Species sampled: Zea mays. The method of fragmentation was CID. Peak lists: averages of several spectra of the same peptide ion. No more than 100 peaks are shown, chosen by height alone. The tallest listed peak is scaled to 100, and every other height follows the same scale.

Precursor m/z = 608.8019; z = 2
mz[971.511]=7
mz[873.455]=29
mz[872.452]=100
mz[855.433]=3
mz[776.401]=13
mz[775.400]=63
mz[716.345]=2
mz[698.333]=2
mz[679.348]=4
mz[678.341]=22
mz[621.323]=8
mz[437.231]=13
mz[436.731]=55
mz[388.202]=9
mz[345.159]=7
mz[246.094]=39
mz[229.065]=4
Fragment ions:
mz,ion
621.323,y5
678.341,y6 +G
775.400,y7 +P
388.202,y7²⁺
872.452,y8 +P
436.731,y8²⁺
971.511,y9 +V
246.094,b2 +MN
345.159,b3 +V
855.433,y8-NH3
229.065,b2-NH3
437.231,y8²⁺ 13C
679.348,y6 13C
776.401,y7 13C
873.455,y8 13C
Proposed sequence: MNVPPGPFMAR - firm
Mods: none
Elemental formula: C54H85N15O13S2
Matched intensity: 99%
Bond coverage: 5 of 10
Residues the ladder does not order: M1-N2, P7-R11